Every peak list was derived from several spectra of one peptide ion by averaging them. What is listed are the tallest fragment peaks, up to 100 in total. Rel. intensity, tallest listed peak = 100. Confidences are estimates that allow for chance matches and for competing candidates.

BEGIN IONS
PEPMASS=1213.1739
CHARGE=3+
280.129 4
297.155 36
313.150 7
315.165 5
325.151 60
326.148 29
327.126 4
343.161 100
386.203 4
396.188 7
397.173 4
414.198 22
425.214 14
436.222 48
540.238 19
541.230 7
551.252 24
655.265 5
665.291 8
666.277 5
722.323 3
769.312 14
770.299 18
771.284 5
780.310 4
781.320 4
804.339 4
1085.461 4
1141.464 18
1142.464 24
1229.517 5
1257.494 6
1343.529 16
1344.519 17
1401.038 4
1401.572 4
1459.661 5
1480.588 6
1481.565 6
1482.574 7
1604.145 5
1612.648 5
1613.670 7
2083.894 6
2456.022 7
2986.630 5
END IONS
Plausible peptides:
1) ENVAPNNVDNN(+0.98)GVNTGSGGTMLHSDGSSMNN(+0.98)DGMTK - 25%
2) ENVAPNNVDNN(+0.98)GVNTGSGGTMLHSDGSSMN(+0.98)NDGMTK - 20%
3) ENVAPNN(+0.98)VDNNGVNTGSGGTMLHSDGSSMNN(+0.98)DGMTK - 10%
4) ENVAPN(+0.98)NVDNNGVNTGSGGTMLHSDGSSMNN(+0.98)DGMTK - 5%
The fragments leave the site open.
Peaks accounted for (best match):
mz,ion
343.161,b3
325.151,b3-H2O
436.222,y4
326.148,int PNN
551.252,y5
1142.464,y11
414.198,b4
540.238,int PNNVD
1141.464,y23-H2O(2+)
1344.519,y13
425.214,int PNNV
396.188,b4-H2O
2456.022,y25
1482.574,y14 iso1
1481.565,y14
1257.494,y12
1604.145,y32-NH3(2+)
315.165,a3
666.277,y6
1612.648,y32(2+)
386.203,a4
397.173,b4-NH3
780.310,y7
722.323,b7-NH3

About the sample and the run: Sample source (organism): Escherichia coli. Fragmentation method: HCD.